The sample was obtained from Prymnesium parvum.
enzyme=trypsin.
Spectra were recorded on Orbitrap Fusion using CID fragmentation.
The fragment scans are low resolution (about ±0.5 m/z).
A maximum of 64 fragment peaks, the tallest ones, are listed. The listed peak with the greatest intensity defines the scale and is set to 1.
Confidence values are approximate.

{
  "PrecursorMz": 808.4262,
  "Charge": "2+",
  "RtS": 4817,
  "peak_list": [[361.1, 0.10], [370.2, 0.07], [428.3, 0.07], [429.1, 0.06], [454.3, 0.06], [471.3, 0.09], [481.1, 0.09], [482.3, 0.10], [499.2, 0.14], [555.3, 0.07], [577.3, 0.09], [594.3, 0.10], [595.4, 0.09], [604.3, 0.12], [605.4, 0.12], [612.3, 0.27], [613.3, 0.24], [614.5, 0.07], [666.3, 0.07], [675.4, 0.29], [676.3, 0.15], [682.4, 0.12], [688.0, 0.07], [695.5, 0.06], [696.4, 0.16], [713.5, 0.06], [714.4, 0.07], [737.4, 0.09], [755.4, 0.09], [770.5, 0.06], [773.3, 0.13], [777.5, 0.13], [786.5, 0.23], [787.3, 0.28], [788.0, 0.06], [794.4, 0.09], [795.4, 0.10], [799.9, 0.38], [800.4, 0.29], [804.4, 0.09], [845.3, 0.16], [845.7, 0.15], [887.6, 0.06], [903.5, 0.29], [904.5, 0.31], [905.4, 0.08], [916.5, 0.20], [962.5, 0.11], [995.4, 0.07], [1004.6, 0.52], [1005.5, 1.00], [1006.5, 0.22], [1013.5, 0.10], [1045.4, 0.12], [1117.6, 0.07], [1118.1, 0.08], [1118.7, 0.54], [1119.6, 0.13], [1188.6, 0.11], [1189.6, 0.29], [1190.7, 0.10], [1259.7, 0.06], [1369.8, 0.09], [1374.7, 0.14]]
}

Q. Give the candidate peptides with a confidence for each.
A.
1. LEGQALTVEANELTK | 99%

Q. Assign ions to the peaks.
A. 361.1 = y3, 428.3 = b4, 471.3 = a5, 481.1 = b5-H2O, 482.3 = b5-NH3, 499.2 = b5, 594.3 = b6-H2O, 604.3 = y5, 612.3 = b6, 675.4 = y6, 676.3 = y6 M+1, 695.5 = b7-H2O, 696.4 = b7-NH3, 713.5 = b7, 794.4 = b8-H2O, 795.4 = b8-NH3, 804.4 = y7, 903.5 = y8, 995.4 = b10-NH3, 1004.6 = y9, 1117.6 = y10, 1188.6 = y11

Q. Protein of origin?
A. Alanine--tRNA ligase (AB1Y20_018732, A0AB34JSZ8), residues 889 to 903.

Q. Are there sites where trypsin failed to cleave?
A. Zero.

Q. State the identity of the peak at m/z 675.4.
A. You are looking at y6 at m/z 675.4, which corresponds to the last 6 residues (ANELTK), charge 1+.